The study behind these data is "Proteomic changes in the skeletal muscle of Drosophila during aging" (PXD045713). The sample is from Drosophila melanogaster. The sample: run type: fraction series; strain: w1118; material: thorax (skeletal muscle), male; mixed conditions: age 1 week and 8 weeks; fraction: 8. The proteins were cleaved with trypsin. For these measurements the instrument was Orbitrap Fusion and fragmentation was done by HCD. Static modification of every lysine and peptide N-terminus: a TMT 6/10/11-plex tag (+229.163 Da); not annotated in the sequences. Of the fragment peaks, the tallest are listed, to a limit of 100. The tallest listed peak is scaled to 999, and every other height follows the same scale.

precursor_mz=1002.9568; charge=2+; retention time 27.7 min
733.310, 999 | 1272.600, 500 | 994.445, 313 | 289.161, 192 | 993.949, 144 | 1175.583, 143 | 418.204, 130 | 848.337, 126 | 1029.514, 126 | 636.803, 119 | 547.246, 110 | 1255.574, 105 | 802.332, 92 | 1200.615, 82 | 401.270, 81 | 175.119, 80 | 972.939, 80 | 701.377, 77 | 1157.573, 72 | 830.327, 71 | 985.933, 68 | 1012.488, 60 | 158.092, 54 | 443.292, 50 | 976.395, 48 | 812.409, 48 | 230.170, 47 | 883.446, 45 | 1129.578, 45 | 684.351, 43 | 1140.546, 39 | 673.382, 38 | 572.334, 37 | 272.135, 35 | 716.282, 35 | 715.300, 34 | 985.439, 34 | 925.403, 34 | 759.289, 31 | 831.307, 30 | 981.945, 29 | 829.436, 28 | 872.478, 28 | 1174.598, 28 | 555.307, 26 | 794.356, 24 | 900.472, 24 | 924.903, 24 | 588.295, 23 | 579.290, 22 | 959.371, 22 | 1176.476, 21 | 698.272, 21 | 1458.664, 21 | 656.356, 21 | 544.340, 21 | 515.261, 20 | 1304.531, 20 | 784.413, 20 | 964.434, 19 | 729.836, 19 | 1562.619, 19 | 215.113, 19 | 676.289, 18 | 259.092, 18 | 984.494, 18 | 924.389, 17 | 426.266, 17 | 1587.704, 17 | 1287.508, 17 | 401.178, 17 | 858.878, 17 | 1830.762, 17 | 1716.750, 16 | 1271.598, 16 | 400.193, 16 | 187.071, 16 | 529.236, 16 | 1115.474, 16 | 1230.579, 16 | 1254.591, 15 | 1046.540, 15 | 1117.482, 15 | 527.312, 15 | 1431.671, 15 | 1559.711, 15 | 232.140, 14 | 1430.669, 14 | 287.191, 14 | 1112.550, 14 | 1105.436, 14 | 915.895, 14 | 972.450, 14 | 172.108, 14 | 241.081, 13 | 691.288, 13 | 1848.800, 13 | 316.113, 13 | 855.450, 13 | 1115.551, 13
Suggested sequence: GREEQAEQDGEEEGGR [confident]
Elemental formula: C75[13C]4H126N25[15N]O35
Calculated mass: 2003.8983 Da
Precursor mass error: +0.4 ppm
Share of listed intensity explained: 80%
Bond coverage: 15 of 15
Neutral mass: 2003.899 Da
Assigned peaks: 158.09 -> y1-NH3, 175.12 -> y1, 187.07 -> GE internal, 215.11 -> y2-NH3, 230.17 -> cleaved tag, 232.14 -> y2, 241.08 -> EE-H2O internal, 259.09 -> EE internal, 272.14 -> y3-NH3, 287.19 -> b1, 289.16 -> y3, 316.11 -> GEE internal, 400.19 -> y4-H2O, 401.18 -> y4-NH3, 418.20 -> y4, 426.27 -> b2-NH3, 443.29 -> b2, 529.24 -> y5-H2O, 544.34 -> a3, 547.25 -> y5, 555.31 -> b3-NH3, 572.33 -> b3, 579.29 -> b8^2, 636.80 -> b9^2, 673.38 -> a4, 676.29 -> y6, 684.35 -> b4-NH3, 701.38 -> b4, 715.30 -> y7-H2O, 716.28 -> y7-NH3, 729.84 -> b11^2, 733.31 -> y7, 794.36 -> b12^2, 812.41 -> b5-NH3, 829.44 -> b5, 830.33 -> y8-H2O, 831.31 -> y8-NH3, 848.34 -> y8, 858.88 -> b13^2, 872.48 -> a6, 883.45 -> b6-NH3, 900.47 -> b6, 915.90 -> b15^2, 959.37 -> y9-NH3, 976.40 -> y9, 993.95 -> p-H2O^2, 994.45 -> p-NH3^2, 1012.49 -> b7-NH3, 1029.51 -> b7, 1105.44 -> y10, 1129.58 -> a8, 1140.55 -> b8-NH3, 1157.57 -> b8, 1176.48 -> y11, 1254.59 -> b9-H2O, 1255.57 -> b9-NH3, 1272.60 -> b9, 1287.51 -> y12-NH3, 1304.53 -> y12, 1430.67 -> a11, 1431.67 -> a11 isotope, 1458.66 -> b11, 1559.71 -> a12, 1562.62 -> y14, 1587.70 -> b12, 1716.75 -> b13